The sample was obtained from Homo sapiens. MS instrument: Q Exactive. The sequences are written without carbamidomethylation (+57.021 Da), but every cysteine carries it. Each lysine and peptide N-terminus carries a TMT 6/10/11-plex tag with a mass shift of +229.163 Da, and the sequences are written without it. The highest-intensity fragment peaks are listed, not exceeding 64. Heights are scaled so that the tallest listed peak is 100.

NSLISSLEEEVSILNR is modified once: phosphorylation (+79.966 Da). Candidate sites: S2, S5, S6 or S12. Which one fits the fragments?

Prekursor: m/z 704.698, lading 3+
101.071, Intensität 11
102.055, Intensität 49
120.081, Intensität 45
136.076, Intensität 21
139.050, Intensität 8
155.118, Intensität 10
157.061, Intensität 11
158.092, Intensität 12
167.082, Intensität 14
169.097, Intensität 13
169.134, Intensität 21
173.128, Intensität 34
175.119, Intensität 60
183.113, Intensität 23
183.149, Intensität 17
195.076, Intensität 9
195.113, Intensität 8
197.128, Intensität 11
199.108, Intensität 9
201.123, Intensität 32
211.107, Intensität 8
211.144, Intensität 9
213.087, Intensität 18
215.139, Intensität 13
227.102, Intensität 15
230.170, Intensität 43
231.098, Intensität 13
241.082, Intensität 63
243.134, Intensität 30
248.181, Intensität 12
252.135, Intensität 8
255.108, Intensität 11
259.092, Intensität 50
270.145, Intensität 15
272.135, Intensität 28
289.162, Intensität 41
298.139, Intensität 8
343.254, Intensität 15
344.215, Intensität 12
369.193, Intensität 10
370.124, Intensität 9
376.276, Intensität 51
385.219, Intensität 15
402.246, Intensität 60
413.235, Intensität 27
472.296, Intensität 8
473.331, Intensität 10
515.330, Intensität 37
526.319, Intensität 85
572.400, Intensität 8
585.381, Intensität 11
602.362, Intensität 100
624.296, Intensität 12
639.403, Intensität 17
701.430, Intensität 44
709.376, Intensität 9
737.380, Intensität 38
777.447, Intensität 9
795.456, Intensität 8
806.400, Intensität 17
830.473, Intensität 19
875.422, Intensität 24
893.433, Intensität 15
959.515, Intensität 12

S2 is the site: NS[Phospho]LISSLEEEVSILNR. b3 at 624.296 and b4 at 737.380: consistent with S2, not with S5. The modification must be on S2, not on S6, to fit b3 at 624.296 and b4 at 737.380. For y5 at 602.362, y6 at 701.430 and b4 at 737.380, S2 gives a match and placement on S12 gives none.

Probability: 99%
Fragment assignments:
  102.055 imm(E)
  158.092 y1-NH3
  173.128 IS-CO internal
  175.119 y1
  183.113 IS-H2O internal
  201.123 IS internal
  215.139 LE-CO internal
  230.170 intact tag
  231.098 EE-CO internal
  241.082 EE-H2O internal
  243.134 LE internal
  259.092 EE internal
  272.135 y2-NH3
  289.162 y2
  344.215 b1
  385.219 y3-NH3
  402.246 y3
  413.235 b2-H3PO4
  515.330 y4
  526.319 b3-H3PO4
  602.362 y5
  624.296 b3
  639.403 b4-H3PO4
  701.430 y6
  709.376 a4
  737.380 b4
  806.400 b5-H2O
  830.473 y7
  893.433 b6-H2O
  959.515 y8